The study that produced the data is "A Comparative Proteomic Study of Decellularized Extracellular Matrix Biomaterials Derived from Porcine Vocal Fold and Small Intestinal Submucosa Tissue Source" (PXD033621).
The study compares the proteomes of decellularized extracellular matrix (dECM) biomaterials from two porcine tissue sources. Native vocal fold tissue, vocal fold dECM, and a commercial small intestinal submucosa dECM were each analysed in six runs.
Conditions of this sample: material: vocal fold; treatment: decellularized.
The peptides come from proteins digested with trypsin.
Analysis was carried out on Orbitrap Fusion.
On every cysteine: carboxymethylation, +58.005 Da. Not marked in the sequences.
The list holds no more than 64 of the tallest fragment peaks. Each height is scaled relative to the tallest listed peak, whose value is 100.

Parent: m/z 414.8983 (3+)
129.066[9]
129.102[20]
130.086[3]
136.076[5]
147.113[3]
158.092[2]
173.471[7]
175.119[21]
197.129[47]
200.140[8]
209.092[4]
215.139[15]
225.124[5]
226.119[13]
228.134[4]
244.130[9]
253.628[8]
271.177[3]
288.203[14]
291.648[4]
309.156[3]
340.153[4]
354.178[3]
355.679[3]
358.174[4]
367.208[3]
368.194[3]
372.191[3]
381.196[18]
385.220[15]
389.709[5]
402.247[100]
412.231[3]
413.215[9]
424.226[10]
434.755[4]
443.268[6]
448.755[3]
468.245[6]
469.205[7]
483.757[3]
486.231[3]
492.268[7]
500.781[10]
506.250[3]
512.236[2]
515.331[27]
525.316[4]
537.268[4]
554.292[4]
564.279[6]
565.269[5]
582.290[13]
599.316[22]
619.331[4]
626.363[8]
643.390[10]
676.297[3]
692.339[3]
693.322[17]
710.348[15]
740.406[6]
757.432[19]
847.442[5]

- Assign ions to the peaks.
  y1 at 175.119, y2 at 288.203, y3 at 402.247, y4 at 515.331, y5 at 643.390, y6 at 757.432, y7^2+ at 443.268, y8^2+ at 500.781, y1-NH3 at 158.092, y2-NH3 at 271.177, y3-NH3 at 385.220, y5-NH3 at 626.363, y6-NH3 at 740.406, y7-NH3^2+ at 434.755, y8-NH3^2+ at 492.268, b2-H2O at 225.124, b3-H2O at 340.153, b4-H2O at 468.245, b5-H2O at 582.290, b5-H2O^2+ at 291.648, b6-H2O at 710.348, b6-H2O^2+ at 355.679, a2 at 215.139, IN-CO internal at 200.140, IN internal at 228.134, DK internal at 244.130, DKN internal at 358.174, DKNQ internal at 486.231

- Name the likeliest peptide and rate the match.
  * EIDKNQINIR (confident)
Another precursor seems to contribute: HRPDLIDYSK [z=3] - y1 at 147.113, b4 at 506.250, y4 at 512.236, b5 at 619.331, b7 at 847.442